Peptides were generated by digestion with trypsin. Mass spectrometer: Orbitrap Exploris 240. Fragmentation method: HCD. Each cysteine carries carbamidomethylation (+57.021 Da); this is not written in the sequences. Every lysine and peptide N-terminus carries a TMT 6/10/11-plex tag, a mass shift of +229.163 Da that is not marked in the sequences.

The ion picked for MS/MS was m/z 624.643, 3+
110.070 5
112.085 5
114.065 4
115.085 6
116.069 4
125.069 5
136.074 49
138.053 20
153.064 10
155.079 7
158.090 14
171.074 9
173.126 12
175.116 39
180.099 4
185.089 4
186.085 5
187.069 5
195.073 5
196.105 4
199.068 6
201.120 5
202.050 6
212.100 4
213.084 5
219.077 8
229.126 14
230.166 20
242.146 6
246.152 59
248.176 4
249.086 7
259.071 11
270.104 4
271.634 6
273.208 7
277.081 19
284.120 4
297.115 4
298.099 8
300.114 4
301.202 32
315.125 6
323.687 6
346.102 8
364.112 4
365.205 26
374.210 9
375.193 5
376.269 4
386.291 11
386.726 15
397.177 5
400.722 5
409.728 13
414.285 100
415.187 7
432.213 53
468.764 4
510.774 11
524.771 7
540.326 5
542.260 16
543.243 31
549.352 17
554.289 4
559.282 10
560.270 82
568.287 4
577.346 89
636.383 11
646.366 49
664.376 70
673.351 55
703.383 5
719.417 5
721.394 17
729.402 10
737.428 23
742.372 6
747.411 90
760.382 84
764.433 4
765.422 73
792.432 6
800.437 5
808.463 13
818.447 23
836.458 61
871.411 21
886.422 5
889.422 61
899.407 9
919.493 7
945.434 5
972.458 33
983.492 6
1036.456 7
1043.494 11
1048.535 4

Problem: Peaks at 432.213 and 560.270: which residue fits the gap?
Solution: The peaks are 128.057 apart, matching glutamine (Q) with residue mass 128.059.

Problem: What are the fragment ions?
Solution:
- 112.085: immonium R-NH3
- 136.074: immonium Y
- 158.090: y(1)-NH3
- 173.126: internal SI-CO
- 175.116: y(1)
- 186.085: internal QG
- 187.069: internal GE
- 201.120: internal SI
- 219.077: internal AM[Oxidation]
- 229.126: y(2)-NH3
- 230.166: whole tag
- 242.146: internal IQ
- 246.152: y(2)
- 249.086: internal M[Oxidation]E-CO
- 259.071: internal M[Oxidation]E-H2O
- 271.634: y(5)-H2O++
- 273.208: a(1)
- 277.081: internal M[Oxidation]E
- 297.115: internal QGE-H2O
- 301.202: b(1)
- 315.125: internal QGE
- 346.102: internal M[Oxidation]ES-H2O
- 364.112: internal M[Oxidation]ES
- 375.193: y(3)
- 386.291: a(2)
- 414.285: b(2)
- 415.187: y(4)-NH3
- 432.213: y(4)
- 542.260: y(5)-H2O
- 543.243: y(5)-NH3
- 549.352: a(3)
- 560.270: y(5)
- 577.346: b(3)
- 636.383: a(4)
- 646.366: b(4)-H2O
- 664.376: b(4)
- 673.351: y(6)
- 737.428: a(5)
- 742.372: y(7)-H2O
- 747.411: b(5)-H2O
- 760.382: y(7)
- 765.422: b(5)
- 808.463: a(6)
- 818.447: b(6)-H2O
- 836.458: b(6)
- 871.411: y(8)-H2O
- 889.422: y(8)
- 919.493: b(7)-CH4SO
- 972.458: y(9)-CH4SO
- 983.492: b(7)
- 1036.456: y(9)
- 1043.494: y(10)-CH4SO
- 1048.535: b(8)-CH4SO

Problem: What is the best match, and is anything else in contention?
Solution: ALYSTAM[Oxidation]ESIQGEAR, secure, 99%

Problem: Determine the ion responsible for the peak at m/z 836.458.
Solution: Peak m/z 836.458 -> b(6): the first 6 residues (ALYSTA), charge 1+.

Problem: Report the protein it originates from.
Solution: Phosphatidylinositol 4-phosphate 5-kinase type-1 alpha (Pip5k1a, P70182), residues 343 to 357.

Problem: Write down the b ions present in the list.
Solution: b1, b2, b3, b4, b5, b6 and b7.